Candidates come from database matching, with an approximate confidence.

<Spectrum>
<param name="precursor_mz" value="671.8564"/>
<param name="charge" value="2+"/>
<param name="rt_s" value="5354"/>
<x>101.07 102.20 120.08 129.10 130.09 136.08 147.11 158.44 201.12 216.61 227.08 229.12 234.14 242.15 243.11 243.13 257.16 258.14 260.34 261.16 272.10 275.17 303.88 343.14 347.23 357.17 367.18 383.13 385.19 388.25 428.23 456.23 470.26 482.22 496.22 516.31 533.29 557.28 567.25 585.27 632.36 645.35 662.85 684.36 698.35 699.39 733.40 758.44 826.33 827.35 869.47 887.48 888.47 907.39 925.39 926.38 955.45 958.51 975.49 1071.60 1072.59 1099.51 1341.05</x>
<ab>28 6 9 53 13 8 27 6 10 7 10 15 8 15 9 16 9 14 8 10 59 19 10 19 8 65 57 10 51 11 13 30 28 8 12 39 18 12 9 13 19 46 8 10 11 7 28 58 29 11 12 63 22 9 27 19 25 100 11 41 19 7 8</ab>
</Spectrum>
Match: C(pyrocam)KLAELEGALQK - moderate
Neutral mass: 1341.698 Da
Peak assignments:
m/z 101.07: Imm-Q
m/z 129.10: y1-H2O
m/z 130.09: y1-NH3
m/z 147.11: y1
m/z 242.15: LQ internal
m/z 243.13: EL internal
m/z 257.16: y2-H2O
m/z 258.14: y2-NH3
m/z 272.10: b2
m/z 275.17: y2
m/z 367.18: b3-H2O
m/z 385.19: b3
m/z 388.25: y3
m/z 428.23: a4
m/z 456.23: b4
m/z 516.31: y5
m/z 557.28: a5
m/z 585.27: b5
m/z 645.35: y6
m/z 662.85: parent-H2O(2+)
m/z 698.35: b6
m/z 758.44: y7
m/z 869.47: y8-H2O
m/z 887.48: y8
m/z 955.45: b9
m/z 958.51: y9
m/z 1071.60: y10

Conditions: Sample conditions: strain: C57BL/6J; material: feces; treatment: 20% casein protein diet. The digesting enzyme was trypsin. Spectra from Q Exactive HF, fragmentation method HCD.